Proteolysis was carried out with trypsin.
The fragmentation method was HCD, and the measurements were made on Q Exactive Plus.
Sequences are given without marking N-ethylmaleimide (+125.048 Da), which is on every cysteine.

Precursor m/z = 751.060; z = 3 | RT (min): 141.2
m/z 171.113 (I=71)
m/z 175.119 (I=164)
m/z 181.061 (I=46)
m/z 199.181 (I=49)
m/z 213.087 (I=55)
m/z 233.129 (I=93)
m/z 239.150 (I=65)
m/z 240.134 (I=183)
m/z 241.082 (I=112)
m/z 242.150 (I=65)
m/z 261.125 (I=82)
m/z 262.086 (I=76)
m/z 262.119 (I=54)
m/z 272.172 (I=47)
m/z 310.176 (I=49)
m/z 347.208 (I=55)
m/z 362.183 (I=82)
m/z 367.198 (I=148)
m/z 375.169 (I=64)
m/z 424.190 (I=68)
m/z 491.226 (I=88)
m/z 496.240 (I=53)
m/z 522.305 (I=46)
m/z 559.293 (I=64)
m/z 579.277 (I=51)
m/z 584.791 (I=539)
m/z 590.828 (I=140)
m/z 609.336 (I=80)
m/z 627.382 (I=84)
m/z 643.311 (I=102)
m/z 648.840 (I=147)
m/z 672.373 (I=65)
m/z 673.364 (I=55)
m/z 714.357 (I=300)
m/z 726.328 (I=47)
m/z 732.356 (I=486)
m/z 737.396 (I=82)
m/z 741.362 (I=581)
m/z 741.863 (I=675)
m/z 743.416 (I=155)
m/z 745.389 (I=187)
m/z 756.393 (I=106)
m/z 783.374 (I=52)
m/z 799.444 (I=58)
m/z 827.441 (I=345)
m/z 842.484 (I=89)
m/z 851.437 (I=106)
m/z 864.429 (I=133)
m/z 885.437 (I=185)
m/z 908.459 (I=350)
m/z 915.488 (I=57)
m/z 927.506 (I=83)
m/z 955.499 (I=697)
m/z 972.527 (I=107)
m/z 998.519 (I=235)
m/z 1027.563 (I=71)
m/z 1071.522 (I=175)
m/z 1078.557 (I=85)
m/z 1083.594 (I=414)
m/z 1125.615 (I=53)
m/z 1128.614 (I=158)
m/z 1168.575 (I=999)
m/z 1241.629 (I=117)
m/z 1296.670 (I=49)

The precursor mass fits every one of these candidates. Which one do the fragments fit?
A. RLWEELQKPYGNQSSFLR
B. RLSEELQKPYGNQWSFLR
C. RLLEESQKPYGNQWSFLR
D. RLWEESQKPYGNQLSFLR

Best fit: A
Matched b and y ion counts: 16 for A, 2 for B, 2 for C and 3 for D.

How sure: confident, 99%
Assigned peaks:
ion	m/z
y1	175.119
PY-CO internal	233.129
LQ internal	242.150
PY internal	261.125
y4	522.305
y10^2	584.791
b9^2	590.828
y5	609.336
y11^2	648.840
b5	714.357
y6	737.396
precursor-NH3^3	745.389
a6	799.444
b6	827.441
y7	851.437
y8	908.459
a7	927.506
b7	955.499
y9	1071.522
b8	1083.594
y10	1168.575
y11	1296.670